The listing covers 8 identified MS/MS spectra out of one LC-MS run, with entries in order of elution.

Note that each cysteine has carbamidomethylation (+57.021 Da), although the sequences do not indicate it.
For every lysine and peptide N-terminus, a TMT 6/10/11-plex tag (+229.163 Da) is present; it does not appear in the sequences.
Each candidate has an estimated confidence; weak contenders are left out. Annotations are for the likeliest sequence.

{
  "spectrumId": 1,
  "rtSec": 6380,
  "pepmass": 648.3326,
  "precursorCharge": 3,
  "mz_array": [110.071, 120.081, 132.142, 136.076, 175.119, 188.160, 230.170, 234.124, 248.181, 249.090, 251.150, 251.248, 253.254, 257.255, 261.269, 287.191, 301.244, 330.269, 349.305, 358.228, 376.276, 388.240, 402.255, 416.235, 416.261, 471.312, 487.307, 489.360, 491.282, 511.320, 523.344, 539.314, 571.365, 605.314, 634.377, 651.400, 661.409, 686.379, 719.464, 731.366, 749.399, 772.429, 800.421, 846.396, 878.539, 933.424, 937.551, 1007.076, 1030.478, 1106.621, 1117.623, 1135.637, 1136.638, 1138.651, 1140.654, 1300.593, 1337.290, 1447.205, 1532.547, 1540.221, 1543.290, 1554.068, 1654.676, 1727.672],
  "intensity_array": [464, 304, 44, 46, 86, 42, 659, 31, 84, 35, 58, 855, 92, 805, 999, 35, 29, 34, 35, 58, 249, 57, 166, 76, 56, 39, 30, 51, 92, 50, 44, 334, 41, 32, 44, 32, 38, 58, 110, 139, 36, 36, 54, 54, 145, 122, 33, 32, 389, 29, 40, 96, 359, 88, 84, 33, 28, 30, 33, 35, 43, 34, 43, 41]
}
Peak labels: y1 +R = 175.12, y3 +QL = 416.26, y6 +AED = 731.37, y7 +D = 846.40, y8 +S = 933.42, y9 +P = 1030.48, b2 +TA = 402.26, b3 +H = 539.31, b4 +F = 686.38, b5 +N = 800.42, a3 = 511.32, a5 = 772.43, imm. H = 110.07, imm. F = 120.08, whole tag = 230.17
Candidate: TAHFNIPSDAEDQLR - 0.99
Precursor mass error: +0.6 ppm | Source protein: Ciliary microtubule inner protein 2C (MGAL_10B076447, A0A8B6CXZ8) | Position in protein: 134-148

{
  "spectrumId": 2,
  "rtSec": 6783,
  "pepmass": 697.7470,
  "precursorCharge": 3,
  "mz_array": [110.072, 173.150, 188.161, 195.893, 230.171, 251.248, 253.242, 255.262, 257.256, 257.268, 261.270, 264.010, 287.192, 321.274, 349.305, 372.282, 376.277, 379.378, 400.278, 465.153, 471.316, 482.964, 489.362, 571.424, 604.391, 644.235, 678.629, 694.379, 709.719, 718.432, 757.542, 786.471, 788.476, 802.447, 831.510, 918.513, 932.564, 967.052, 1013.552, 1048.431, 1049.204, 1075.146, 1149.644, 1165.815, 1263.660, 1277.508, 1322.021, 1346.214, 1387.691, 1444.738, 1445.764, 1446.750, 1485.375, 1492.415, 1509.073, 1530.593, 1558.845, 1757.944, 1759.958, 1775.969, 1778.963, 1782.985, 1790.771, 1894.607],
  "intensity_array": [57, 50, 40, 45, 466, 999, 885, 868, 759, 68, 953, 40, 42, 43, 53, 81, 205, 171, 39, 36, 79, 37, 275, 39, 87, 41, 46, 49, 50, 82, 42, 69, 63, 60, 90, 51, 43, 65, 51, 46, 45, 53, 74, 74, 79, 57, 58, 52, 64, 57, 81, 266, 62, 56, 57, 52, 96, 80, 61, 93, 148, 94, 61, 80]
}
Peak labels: y1 +K = 376.28, y2 +L = 489.36, y3 +D = 604.39, y4 +N = 718.43, y5 +L = 831.51, y6 +T = 932.56, y9 +DES = 1263.66, b1 +G = 287.19, b2 +L = 400.28, b3 +A = 471.32, y10-NH3++ = 802.45, a2 = 372.28, whole tag = 230.17
Candidate: GLAKDESTLNDLK - 0.90
Precursor mass error: +0.0 ppm

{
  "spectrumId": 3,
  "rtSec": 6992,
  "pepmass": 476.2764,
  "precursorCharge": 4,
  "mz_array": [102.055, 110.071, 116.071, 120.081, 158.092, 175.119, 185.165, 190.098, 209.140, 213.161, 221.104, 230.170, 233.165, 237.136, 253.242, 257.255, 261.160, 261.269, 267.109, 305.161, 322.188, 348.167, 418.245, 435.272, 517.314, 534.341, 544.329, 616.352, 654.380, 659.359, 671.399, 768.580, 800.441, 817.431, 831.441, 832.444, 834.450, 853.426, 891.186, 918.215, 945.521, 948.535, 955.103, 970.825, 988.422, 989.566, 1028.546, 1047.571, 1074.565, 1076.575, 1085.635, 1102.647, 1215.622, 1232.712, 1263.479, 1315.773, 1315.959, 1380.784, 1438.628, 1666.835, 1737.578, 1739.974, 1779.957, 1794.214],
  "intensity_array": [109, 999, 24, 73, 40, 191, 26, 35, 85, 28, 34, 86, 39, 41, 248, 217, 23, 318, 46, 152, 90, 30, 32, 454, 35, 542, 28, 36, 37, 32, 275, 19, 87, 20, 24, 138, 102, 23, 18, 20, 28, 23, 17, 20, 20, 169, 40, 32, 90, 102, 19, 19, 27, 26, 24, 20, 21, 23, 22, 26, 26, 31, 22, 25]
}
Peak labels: y1 +R = 175.12, y2 +F = 322.19, y3 +L = 435.27, y4 +V = 534.34, y5 +H = 671.40, y6 +E = 800.44, y8 +DL = 1028.55, b5 = 989.57, b6 +L = 1102.65, b7++ +E = 616.35, y1-NH3 = 158.09, y2-NH3 = 305.16, y3-NH3 = 418.25, y4-NH3 = 517.31, y5-NH3 = 654.38, b6-NH3 = 1085.64, internal VL-CO = 185.17, internal HV-CO = 209.14, internal VL = 213.16, internal LF-CO = 233.17, internal HV = 237.14, internal LF = 261.16, internal EH = 267.11, internal KGE = 544.33, internal KGED = 659.36, imm. E = 102.06, imm. H = 110.07, imm. F = 120.08, whole tag = 230.17
Candidate: TKGEDLEHVLFR - 0.99
Precursor mass error: -0.6 ppm | Source protein: Phosphoacetylglucosamine mutase (MGAL_10B002635, A0A8B6DE11) | Position in protein: 82-93

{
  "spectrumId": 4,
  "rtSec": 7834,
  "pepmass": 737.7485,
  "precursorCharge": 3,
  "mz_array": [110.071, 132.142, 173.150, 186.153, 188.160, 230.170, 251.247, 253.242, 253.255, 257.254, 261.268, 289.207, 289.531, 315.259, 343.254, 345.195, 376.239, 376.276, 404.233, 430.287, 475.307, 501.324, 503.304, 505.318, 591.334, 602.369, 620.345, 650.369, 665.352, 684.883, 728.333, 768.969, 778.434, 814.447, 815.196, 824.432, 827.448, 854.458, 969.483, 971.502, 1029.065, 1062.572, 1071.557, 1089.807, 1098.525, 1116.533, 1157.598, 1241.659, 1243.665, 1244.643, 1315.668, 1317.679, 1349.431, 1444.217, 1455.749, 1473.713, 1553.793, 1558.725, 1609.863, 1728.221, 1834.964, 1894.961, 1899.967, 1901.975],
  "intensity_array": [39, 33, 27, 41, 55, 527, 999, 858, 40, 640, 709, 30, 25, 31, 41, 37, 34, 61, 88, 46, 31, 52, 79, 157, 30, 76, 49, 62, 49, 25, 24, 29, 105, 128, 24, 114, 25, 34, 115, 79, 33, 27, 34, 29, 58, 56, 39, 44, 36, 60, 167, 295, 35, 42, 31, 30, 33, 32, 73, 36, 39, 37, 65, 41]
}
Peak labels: y1 +K = 376.28, y2 +E = 505.32, y3 +C = 665.35, y4 +I = 778.43, y9 = 1609.86, b1 +L = 343.25, b2 +S = 430.29, b3 +A = 501.32, b4 +T = 602.37, b6 +PD = 814.45, a1 = 315.26, whole tag = 230.17
Candidate: LSATPDFKDICEK - 0.90
Precursor mass error: +0.5 ppm | Source protein: Creatine kinase (MGAL_10B074657, A0A8B6CKS3) | Position in protein: 516-528

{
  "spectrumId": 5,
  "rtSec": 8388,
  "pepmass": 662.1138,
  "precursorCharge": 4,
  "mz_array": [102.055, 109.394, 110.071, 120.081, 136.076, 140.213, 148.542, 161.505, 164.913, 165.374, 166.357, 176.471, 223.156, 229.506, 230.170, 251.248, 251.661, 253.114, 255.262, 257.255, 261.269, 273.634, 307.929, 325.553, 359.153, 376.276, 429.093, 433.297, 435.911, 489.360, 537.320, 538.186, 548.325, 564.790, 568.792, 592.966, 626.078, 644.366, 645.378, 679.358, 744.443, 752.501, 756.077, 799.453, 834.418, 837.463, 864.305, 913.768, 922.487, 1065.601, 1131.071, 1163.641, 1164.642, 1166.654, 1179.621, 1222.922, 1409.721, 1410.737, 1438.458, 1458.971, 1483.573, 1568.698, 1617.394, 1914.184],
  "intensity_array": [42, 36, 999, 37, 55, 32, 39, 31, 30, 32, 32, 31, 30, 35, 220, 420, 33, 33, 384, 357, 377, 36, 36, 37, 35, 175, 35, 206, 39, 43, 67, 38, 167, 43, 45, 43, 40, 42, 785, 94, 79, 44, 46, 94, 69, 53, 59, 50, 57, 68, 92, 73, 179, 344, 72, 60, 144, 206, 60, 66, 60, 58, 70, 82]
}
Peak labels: y1 +K = 376.28, y2 +G = 433.30, y3 +D = 548.33, y4 +P = 645.38, y5 +V = 744.44, b10 = 1409.72, imm. E = 102.06, imm. H = 110.07, imm. F = 120.08, imm. Y = 136.08, whole tag = 230.17
Candidate: VRPTAYFDTEHLELVPDGK - 0.90
Precursor mass error: -0.2 ppm | Source protein: Kinesin-like protein (MGAL_10B032452, A0A8B6EJE5) | Position in protein: 31-49

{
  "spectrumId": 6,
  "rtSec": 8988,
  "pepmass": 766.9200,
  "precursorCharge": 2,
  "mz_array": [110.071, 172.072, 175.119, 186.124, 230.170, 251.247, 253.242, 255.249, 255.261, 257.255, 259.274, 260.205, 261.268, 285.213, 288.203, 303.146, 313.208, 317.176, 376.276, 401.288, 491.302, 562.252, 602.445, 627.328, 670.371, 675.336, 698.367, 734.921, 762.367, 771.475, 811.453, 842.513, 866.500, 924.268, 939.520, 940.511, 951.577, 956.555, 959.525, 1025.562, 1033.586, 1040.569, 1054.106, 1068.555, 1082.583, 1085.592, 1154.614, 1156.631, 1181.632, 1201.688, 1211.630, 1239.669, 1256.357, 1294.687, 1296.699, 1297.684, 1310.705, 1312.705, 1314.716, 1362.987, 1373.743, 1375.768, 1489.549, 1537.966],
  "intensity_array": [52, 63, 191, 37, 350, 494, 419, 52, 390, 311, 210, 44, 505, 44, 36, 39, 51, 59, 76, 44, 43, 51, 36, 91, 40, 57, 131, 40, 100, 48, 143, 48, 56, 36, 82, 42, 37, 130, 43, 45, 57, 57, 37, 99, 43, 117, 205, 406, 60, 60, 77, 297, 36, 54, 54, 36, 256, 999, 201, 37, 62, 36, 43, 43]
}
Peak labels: y1 +R = 175.12, y2 +L = 288.20, y3 +L = 401.29, y6 +LQE = 771.48, y7 +A = 842.51, y8 +N = 956.56, y9 +E = 1085.59, y10 +A = 1156.63, b5 = 762.37, y8-NH3 = 939.52, b4-CH4SO = 627.33, b5-CH4SO = 698.37, b6-CH4SO = 811.45, b8-CH4SO = 1068.56, b9-CH4SO = 1181.63, p-CH4SO++ = 734.92, whole tag = 230.17
Candidate: M(ox)AENALQELLR - 0.99
Precursor mass error: +1.5 ppm

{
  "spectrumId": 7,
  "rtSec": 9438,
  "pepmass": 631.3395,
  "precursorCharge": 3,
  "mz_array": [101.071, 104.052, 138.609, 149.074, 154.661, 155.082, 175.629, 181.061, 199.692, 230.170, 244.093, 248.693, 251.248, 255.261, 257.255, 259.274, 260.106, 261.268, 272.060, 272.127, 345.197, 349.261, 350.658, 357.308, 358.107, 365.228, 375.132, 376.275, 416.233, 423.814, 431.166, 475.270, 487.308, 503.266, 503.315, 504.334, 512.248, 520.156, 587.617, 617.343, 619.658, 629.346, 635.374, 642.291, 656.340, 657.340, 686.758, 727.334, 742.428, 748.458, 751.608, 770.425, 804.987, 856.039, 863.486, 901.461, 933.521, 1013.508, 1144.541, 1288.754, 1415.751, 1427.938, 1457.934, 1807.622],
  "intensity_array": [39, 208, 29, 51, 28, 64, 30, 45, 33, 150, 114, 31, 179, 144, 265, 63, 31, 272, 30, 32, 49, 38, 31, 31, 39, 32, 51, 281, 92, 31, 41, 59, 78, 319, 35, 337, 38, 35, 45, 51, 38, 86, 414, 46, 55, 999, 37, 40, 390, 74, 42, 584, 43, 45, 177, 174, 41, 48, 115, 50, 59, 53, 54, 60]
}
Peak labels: y1 +K = 376.28, y2 +Q = 504.33, y3 +M = 635.37, y4 +L = 748.46, y5 +D = 863.49, b1 +D = 345.20, b2 +A = 416.23, b3 +S = 503.27, b5 +PG = 657.34, b6 +I = 770.43, b7 +M = 901.46, b9 +QD = 1144.54, y2-NH3 = 487.31, a3 = 475.27, a5 = 629.35, a6 = 742.43, internal PG = 155.08, internal QD = 244.09, internal MQ = 260.11, internal MQD = 375.13, internal PGIMQD = 642.29, imm. Q = 101.07, imm. M = 104.05, whole tag = 230.17
Candidate: DASPGIMQDLMQK - 0.99
Precursor mass error: +0.9 ppm | Source protein: UspA domain-containing protein (MGAL_10B076324, A0A8B6H6V5) | Position in protein: 49-61

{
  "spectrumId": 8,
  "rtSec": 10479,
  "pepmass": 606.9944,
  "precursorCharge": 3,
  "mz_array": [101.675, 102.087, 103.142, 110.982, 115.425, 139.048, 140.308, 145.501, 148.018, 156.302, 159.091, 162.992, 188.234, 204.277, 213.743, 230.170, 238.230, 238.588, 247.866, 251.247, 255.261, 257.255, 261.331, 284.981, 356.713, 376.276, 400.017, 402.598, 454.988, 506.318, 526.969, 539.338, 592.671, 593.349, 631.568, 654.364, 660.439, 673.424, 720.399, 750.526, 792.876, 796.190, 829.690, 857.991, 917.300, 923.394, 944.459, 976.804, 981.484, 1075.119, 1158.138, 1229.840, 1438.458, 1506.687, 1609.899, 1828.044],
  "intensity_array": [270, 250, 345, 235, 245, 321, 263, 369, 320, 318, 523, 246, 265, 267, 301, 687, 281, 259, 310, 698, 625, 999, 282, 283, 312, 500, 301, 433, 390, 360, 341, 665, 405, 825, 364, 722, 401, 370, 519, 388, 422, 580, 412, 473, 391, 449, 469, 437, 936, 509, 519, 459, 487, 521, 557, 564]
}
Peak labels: y1 +K = 376.28, y2 +Y = 539.34, y3 +D = 654.36, b2 +LY = 506.32, b3 +S = 593.35, b6 +WSD = 981.48, imm. W = 159.09, whole tag = 230.17
Candidate: LYSWSDALDYK - 0.99
Precursor mass error: +0.5 ppm

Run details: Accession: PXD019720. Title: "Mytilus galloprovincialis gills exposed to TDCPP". The material is from Mytilus galloprovincialis. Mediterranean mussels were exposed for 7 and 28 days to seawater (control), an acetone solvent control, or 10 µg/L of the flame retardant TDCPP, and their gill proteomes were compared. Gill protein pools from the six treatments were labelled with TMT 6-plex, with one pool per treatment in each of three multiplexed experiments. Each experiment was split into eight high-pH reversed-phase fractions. The sample: run type: fraction series; material: gills; mixed conditions: control, solvent control (acetone) and TDCPP 10 µg/L at 7 and 28 days; extract: high pH reversed-phase peptide fraction; fraction: fraction 5. Proteins were subjected to digestion with trypsin. The data come from LTQ Orbitrap Elite.